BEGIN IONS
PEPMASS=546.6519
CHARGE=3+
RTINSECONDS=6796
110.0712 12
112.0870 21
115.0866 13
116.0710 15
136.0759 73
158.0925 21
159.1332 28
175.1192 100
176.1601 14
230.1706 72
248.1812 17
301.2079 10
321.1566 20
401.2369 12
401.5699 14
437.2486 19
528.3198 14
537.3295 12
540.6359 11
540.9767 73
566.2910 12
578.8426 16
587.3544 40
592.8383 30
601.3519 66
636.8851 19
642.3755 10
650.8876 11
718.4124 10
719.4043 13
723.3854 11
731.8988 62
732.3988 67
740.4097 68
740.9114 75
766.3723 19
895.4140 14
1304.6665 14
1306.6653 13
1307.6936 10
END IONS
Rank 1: [TMT6plex]-K[TMT6plex]REAEEVYR
Estimated probability: 99%
Next best: nothing close
Molecular formula: C66[13C]8H122N18[15N]2O21 | Calculated mass: 1636.9302 Da | Share of listed intensity explained: 50% | Taxon: Mus musculus | Residues whose order the peaks leave open: K1-R2, A4-E5
Peak annotations:
y1 175.1192
immonium Y 136.0759
prec-NH3(3+) 540.9767
whole tag 230.1706
b6(2+) 601.3519
b6-NH3(2+) 592.8383
immonium R-NH3 112.0870
y1-NH3 158.0925
y2-NH3 321.1566
y3 437.2486
y6 766.3723
y7 895.4140
b5-NH3(2+) 528.3198
y4 566.2910
b7(2+) 650.8876
b7-NH3(2+) 642.3755

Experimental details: Biological source: Mus musculus. The sample: strain: C3H/10T1/2; material: cell lysate; extract: 4xS1m aptamer RNA pulldown, RNase A eluate. The peptides result from digestion with trypsin. Data were collected with HCD fragmentation on LTQ Orbitrap Elite.